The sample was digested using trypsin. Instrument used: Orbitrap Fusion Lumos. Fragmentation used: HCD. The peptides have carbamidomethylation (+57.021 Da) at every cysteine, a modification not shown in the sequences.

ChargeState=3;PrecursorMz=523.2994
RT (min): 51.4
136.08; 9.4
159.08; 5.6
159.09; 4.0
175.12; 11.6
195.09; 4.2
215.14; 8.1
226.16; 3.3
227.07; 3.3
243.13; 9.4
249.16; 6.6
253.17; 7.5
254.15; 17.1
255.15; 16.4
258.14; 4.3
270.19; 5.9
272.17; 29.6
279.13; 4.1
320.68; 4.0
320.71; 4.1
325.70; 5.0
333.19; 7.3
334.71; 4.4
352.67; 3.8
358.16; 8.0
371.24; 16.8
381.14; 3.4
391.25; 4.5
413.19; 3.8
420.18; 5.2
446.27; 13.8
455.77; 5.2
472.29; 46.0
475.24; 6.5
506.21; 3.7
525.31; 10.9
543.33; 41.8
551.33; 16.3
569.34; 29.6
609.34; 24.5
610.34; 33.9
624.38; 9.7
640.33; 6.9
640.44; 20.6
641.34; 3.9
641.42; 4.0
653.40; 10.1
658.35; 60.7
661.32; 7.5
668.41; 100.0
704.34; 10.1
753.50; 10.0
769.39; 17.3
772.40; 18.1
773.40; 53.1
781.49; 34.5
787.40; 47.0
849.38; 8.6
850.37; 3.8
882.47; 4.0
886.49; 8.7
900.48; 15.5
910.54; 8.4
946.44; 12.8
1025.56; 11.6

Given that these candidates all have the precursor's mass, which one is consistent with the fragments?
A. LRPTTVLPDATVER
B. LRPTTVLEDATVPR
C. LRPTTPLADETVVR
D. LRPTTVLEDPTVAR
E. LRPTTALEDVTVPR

B fits best.

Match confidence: 0.99
Fragment annotation: [(175.12, "y1"), (272.17, "y2"), (371.24, "y3"), (472.29, "y4"), (543.33, "y5"), (658.35, "y6"), (787.40, "y7"), (900.48, "y8"), (270.19, "b2"), (569.34, "b5"), (668.41, "b6"), (334.71, "b6^2+"), (781.49, "b7"), (391.25, "b7^2+"), (910.54, "b8"), (455.77, "b8^2+"), (1025.56, "b9"), (255.15, "y2-NH3"), (525.31, "y5-H2O"), (320.68, "y6-H2O^2+"), (769.39, "y7-H2O"), (882.47, "y8-H2O"), (253.17, "b2-NH3"), (551.33, "b5-H2O"), (325.70, "b6-H2O^2+"), (753.50, "a7"), (215.14, "int LE-CO"), (243.13, "int LE"), (358.16, "int LED")]
Likely co-fragmented peptide: GTIYYLTGR [z=2] - b2 159.08, y3 333.19, y4 446.27, y5 609.34, y6 772.40